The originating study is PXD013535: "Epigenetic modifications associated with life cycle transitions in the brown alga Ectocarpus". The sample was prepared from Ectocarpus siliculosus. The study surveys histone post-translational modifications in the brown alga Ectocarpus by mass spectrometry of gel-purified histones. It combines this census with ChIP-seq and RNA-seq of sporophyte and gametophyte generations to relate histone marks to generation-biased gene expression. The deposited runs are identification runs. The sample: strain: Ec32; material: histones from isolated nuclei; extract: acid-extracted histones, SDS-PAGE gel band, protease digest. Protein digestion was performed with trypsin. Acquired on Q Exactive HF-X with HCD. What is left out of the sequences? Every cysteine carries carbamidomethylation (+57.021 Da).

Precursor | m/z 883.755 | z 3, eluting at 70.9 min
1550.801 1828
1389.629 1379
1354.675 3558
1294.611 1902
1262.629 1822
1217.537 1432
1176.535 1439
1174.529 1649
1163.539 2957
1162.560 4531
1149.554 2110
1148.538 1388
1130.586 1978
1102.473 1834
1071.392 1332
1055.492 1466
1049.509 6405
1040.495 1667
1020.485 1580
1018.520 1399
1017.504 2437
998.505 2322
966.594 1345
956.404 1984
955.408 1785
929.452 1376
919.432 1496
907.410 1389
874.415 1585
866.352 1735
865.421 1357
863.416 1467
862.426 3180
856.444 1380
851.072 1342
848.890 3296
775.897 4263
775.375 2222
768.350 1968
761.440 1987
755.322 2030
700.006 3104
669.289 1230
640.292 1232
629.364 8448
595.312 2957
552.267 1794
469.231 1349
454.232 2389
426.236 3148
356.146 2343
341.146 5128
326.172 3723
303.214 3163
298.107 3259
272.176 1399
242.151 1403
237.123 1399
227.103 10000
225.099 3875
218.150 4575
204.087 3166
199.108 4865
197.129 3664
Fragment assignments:
y(2): 218.15
y(8): 929.45
y(18)(2+): 1049.51
y(20)(2+): 1162.56
b(2): 197.13
b(3): 326.17
b(5): 552.27
b(8): 907.41
b(9): 1020.49
b(11): 1262.63
y(7)-NH3: 775.38
y(9)-H2O: 1040.50
y(15)-NH3(2+): 863.42
y(18)-CH4SO(2+): 1017.50
p-CH4SO(3+): 862.43
internal EPE: 356.15
internal PEEI: 469.23
Rank 1: VPEPEPEEIQ[+0.9840]LTLDEHQAM[+15.9949]LDAK
Probability: 55%
Other contenders: something else - 45%